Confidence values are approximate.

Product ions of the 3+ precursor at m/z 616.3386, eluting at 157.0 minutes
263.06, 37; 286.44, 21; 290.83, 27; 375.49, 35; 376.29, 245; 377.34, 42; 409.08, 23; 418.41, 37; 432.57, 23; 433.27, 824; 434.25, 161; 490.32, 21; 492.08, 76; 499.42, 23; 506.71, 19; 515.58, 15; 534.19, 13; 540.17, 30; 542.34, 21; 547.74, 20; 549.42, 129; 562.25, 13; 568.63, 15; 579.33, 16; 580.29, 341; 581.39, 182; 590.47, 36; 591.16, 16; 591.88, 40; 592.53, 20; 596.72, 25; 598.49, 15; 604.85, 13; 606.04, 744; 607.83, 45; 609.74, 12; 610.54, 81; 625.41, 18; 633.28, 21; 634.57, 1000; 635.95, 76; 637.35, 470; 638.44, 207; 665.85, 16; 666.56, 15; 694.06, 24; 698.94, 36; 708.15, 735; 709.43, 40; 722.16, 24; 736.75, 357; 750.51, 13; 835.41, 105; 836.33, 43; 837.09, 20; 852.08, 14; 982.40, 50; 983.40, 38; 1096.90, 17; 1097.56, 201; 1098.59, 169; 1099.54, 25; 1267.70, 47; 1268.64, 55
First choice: [+229.1629]-FEDTLFDIGFGK[+229.1629]
Estimated confidence: 0.99
Formula: C82[13C]8H133N15[15N]2O24
Theoretical neutral mass: 1845.9918 Da
Error: +1.1 ppm
Share of listed intensity explained: 82%
Backbone bonds with an ion: 7 of 11
Protein match: Phospholipase B-like (PAPYR_3662, A0ABQ8UPQ3)
Taxon: Paratrimastix pyriformis
Residues whose order the peaks leave open: F1-L5
Interpreted peaks: 290.83 is y3++ | 376.29 is y1+ | 433.27 is y2+ | 434.25 is y2+ isotope | 549.42 is b7++ | 580.29 is y3+ | 606.04 is b8++ | 610.54 is precursor-H2O+++ | 634.57 is b9++ | 637.35 is y4+ | 638.44 is y4+ isotope | 698.94 is b10-H2O++ | 708.15 is b10++ | 736.75 is b11++ | 835.41 is b5+ | 836.33 is b5+ isotope | 982.40 is b6+ | 983.40 is b6+ isotope | 1097.56 is b7+ | 1098.59 is b7+ isotope | 1267.70 is b9+

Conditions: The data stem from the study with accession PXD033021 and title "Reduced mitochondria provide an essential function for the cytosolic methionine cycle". Organism of origin: Paratrimastix pyriformis. Experimental condition: material: cells; tmt channels: differential centrifugation subcellular fractions (LOPIT). Protein cleavage by trypsin. Instrument: Orbitrap Fusion, CID. Fragments were measured at unit resolution, so match them within 0.5 m/z.